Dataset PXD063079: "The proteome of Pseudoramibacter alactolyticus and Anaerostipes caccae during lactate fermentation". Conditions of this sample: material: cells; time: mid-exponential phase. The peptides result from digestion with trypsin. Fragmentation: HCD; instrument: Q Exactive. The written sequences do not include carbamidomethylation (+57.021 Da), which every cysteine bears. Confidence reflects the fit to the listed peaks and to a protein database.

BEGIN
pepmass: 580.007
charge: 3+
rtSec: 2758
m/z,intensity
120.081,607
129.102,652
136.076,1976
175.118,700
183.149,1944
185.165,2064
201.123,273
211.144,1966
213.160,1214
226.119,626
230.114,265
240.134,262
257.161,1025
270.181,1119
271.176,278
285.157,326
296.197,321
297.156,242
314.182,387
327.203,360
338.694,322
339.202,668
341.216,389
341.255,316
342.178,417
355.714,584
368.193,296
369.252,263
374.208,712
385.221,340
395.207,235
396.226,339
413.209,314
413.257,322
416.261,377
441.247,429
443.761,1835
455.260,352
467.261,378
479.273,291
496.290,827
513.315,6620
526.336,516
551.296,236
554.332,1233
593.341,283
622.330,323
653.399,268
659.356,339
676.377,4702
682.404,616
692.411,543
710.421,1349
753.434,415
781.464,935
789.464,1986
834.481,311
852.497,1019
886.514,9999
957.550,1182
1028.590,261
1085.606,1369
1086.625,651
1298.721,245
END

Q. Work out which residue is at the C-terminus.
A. R, that is, arginine.

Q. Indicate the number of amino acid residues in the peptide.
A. 18 residues in total.

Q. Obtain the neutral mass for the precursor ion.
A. Evaluating 3 × (m/z − 1.00728) gives 1736.999 Da.

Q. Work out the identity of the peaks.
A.
m/z 175.118: y1 +R
m/z 416.261: y3 +QL
m/z 513.315: y4 +P
m/z 257.161: y4^2
m/z 676.377: y5 +Y
m/z 338.694: y5^2
m/z 789.464: y6 +L
m/z 886.514: y7 +P
m/z 443.761: y7^2
m/z 957.550: y8 +A
m/z 1028.590: y9 +A
m/z 1085.606: y10 +G
m/z 1298.721: y13 +GGV
m/z 213.160: b2 +VL
m/z 270.181: b3 +G
m/z 369.252: b4 +V
m/z 554.332: b7 +AGG
m/z 653.399: b8 +V
m/z 710.421: b9 +G
m/z 781.464: b10 +A
m/z 852.497: b11 +A
m/z 271.176: y2-NH3
m/z 496.290: y4-NH3
m/z 659.356: y5-NH3
m/z 692.411: b9-H2O
m/z 834.481: b11-H2O
m/z 185.165: a2
m/z 341.255: a4
m/z 526.336: a7
m/z 183.149: int PL-CO
m/z 211.144: int PL
m/z 226.119: int PQ
m/z 240.134: int AAP
m/z 285.157: int GVAG
m/z 297.156: int GAAP
m/z 339.202: int PQL
m/z 341.216: int LGVA
m/z 374.208: int PLY
m/z 136.076: imm(Y)

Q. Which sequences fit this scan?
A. {"VLGVAGGVGAAPLYPQLR": 0.99}

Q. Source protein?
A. Oxidoreductase NAD-binding domain protein (ANACAC_02626, B0MGB6, Anaerostipes caccae), residues 85 to 102.

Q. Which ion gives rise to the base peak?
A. mz=886.514; ion=y7; description=the last 7 residues (PLYPQLR), charge 1+